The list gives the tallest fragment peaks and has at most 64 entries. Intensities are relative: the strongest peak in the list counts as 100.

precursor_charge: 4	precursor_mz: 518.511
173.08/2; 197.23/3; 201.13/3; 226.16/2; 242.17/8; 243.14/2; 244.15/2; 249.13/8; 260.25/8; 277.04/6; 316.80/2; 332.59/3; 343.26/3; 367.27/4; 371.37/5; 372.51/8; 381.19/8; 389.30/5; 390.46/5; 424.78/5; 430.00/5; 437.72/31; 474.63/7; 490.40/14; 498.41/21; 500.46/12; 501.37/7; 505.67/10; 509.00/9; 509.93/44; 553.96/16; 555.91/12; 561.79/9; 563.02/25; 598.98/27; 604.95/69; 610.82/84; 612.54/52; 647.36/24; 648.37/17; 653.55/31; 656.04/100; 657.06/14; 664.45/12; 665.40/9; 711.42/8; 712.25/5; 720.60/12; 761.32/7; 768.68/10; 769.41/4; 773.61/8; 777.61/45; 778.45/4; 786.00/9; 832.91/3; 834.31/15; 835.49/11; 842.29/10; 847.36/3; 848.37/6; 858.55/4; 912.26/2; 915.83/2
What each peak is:
260.25: y2
711.42: y6
858.55: y7
498.41: y8²⁺
563.02: y9²⁺
612.54: y10²⁺
656.04: y11²⁺
437.72: y11³⁺
720.60: y12²⁺
777.61: y13²⁺
610.82: y15³⁺
653.55: y16³⁺
242.17: b2
316.80: b5²⁺
761.32: b6
381.19: b6²⁺
848.37: b7
424.78: b7²⁺
773.61: b13²⁺
604.95: b15³⁺
553.96: y9-H2O²⁺
561.79: y14³⁺ or b14³⁺
842.29: y14²⁺ or b14²⁺
712.25: y6 isotope
Interpretation: LKFENESVEHFANHEIK
Confidence: 50%
Not ruled out: LKFENESVEHFANHELK, probability 50%
These differ only by I and L, which have the same mass.
Measured neutral mass: 2070.015 Da

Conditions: Organism(s): Staphylococcus aureus subsp. aureus str. Newman. Sample conditions: strain: Newman; material: cells; medium: chemically defined medium without methionine; treatment: methionine addition after methionine deprivation; dose: 10 mM methionine. The peptides result from digestion with trypsin. Fragment tolerance: 0.5 m/z.